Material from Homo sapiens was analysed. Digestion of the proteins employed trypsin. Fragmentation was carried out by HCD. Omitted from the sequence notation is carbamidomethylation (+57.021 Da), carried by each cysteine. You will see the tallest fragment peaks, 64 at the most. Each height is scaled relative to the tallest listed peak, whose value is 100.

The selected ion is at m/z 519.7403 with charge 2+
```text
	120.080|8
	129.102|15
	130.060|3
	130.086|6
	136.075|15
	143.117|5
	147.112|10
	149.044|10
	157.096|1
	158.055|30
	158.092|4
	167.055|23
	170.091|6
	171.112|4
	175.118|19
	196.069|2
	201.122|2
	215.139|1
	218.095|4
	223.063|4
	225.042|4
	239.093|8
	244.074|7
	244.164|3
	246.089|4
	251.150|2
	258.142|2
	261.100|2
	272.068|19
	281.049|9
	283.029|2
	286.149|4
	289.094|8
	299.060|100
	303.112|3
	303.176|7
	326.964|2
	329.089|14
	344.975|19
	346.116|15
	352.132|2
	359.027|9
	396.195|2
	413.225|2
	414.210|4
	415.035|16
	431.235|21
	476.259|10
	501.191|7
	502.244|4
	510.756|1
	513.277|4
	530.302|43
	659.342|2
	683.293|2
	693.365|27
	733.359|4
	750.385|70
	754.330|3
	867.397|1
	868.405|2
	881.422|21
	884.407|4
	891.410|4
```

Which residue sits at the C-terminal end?
Arginine, symbol R.

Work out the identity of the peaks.
y1 (175.118), y2 (303.176), y3 (431.235), y4 (530.302), y5 (693.365), y6 (750.385), y7 (881.422), b1 (158.055), b2 (289.094), b3 (346.116), y1-NH3 (158.092), y2-NH3 (286.149), y3-H2O (413.225), y3-NH3 (414.210), y4-NH3 (513.277), y6-NH3 (733.359), b2-NH3 (272.068), b3-NH3 (329.089), a1 (130.060), a2 (261.100), int MGY (352.132), imm. Y (136.075)

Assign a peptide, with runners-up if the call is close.
[Carbamyl]-NMGYVQQR (0.99)

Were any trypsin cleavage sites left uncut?
Zero.

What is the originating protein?
Mitotic checkpoint protein BUB3 (BUB3, O43684), residues 166 to 173.

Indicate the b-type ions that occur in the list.
b1, b2 and b3.

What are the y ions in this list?
y1, y2, y3, y4, y5, y6 and y7.